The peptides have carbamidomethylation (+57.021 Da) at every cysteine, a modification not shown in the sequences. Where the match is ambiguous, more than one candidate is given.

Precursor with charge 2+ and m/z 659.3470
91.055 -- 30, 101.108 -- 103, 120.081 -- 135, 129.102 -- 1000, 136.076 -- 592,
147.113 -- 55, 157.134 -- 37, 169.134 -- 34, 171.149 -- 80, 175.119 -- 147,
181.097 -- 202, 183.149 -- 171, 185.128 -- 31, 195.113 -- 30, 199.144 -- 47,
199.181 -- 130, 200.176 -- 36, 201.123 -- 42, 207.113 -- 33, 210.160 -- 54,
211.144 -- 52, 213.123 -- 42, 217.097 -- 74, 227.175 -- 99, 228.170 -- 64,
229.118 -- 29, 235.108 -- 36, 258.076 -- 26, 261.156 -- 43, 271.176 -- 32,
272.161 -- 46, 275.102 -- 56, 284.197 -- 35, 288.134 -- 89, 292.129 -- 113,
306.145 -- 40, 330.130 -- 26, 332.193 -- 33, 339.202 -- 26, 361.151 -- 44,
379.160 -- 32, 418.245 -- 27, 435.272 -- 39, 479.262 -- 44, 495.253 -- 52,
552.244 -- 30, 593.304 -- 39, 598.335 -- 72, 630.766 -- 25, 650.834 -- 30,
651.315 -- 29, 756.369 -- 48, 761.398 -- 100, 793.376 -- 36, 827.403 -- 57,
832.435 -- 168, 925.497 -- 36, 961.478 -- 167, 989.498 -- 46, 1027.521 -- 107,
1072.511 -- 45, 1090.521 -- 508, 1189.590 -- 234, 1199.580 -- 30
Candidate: KVEEAYYFLR
Match probability: 99%
Mods: none; Precursor error: +2.2 ppm; Matched intensity: 47%; Cleavages seen: 8 of 9; Protein's organism: Acetivibrio thermocellus; Precursor neutral mass: 1316.679 Da; Residues whose order the peaks leave open: F8-L9
Ion assignments: immonium Y at 136.076; y(8) at 1090.521; y(9) at 1189.590; y(6) at 832.435; y(7) at 961.478; y(1) at 175.119; immonium F at 120.081; a(1) at 101.108; y(5) at 761.398; y(4) at 598.335; b(2) at 228.170; b(2)-18 at 210.160; b(2)-17 at 211.144; y(8)-18 at 1072.511; int(VE-28) at 201.123; y(3) at 435.272; a(2) at 200.176; int(AY) at 235.108; int(AY-28) at 207.113; y(2)-17 at 271.176; p-17^2 at 650.834; int(VE) at 229.118; y(3)-17 at 418.245; int(EEA) at 330.130; b(3)-18 at 339.202
Probably co-isolated: YQSLAYNFANK (2+), giving y(1) at 147.113; y(2) at 261.156; b(2) at 292.129; y(3) at 332.193; b(3) at 379.160; y(4) at 479.262; y(5) at 593.304; y(6) at 756.369; y(7) at 827.403; y(9) at 1027.521

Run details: Recorded for this sample: organism: SEM1b microbial consortium (Ruminiclostridium thermocellum, Coprothermobacter proteolyticus, Methanothermobacter thermautotrophicus and others); material: cells from culture; medium: spruce cellulose medium; time: 13 h. Proteins were subjected to digestion with trypsin. Setup: Q Exactive, HCD.